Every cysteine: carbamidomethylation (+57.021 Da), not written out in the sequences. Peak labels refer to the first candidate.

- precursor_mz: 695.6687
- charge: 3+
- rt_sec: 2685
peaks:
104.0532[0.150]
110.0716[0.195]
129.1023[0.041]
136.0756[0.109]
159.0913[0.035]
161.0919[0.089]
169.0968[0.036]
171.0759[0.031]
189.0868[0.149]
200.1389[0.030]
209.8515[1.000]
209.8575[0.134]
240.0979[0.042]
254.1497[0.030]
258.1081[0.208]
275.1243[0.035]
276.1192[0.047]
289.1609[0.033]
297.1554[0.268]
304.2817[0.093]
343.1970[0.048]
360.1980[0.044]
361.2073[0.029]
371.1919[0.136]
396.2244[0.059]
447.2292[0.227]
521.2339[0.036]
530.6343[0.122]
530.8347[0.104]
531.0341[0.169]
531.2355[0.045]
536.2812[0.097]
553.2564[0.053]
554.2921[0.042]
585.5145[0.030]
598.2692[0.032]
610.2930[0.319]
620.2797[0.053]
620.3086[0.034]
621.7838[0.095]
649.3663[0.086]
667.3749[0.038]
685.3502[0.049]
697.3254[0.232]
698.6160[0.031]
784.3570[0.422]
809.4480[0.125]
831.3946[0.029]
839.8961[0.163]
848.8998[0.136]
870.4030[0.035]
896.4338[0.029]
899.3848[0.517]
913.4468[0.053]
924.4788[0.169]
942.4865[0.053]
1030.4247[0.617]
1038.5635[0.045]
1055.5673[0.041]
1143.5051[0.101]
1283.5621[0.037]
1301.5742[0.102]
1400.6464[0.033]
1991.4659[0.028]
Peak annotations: 289.1609 is y(2) +NR, 360.1980 is y(3) +A, 447.2292 is y(4) +S, 610.2930 is y(5) +Y, 697.3254 is y(6) +S, 784.3570 is y(7) +S, 899.3848 is y(8) +D, 1030.4247 is y(9) +M, 1143.5051 is y(10) +I, 1301.5742 is y(12) +GT, 1400.6464 is y(13) +V, 848.8998 is y(16)^2+ +PAQ, 189.0868 is b(2) +TS, 276.1192 is b(3) +S, 685.3502 is b(7), 942.4865 is b(10) +VGT, 1055.5673 is b(11) +I, 1283.5621 is y(12)-18, 839.8961 is y(16)-18^2+, 896.4338 is y(17)-18^2+, 171.0759 is b(2)-18, 258.1081 is b(3)-18, 371.1919 is b(4)-18, 924.4788 is b(10)-18, 161.0919 is a(2), 169.0968 is internal-PA, 297.1554 is internal-PAQ, 396.2244 is internal-PAQV, 554.2921 is internal-PAQVGT, 104.0532 is Imm-M, 136.0756 is Imm-Y
Call: TSSLPAQVGTIMDSSYSANR - secure
Modified residues: none
Explained intensity: 60%
Source protein: BMP-2-inducible protein kinase (BMP2K, Q9NSY1)
Measured neutral mass: 2083.984 Da

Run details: The sample comes from Homo sapiens. Sample details: strain: U2OS; material: cells; extract: SUMO-modified peptides enriched; method: Q Exactive HF, fractionated; fraction: fraction 5. The spectra were recorded with HCD fragmentation.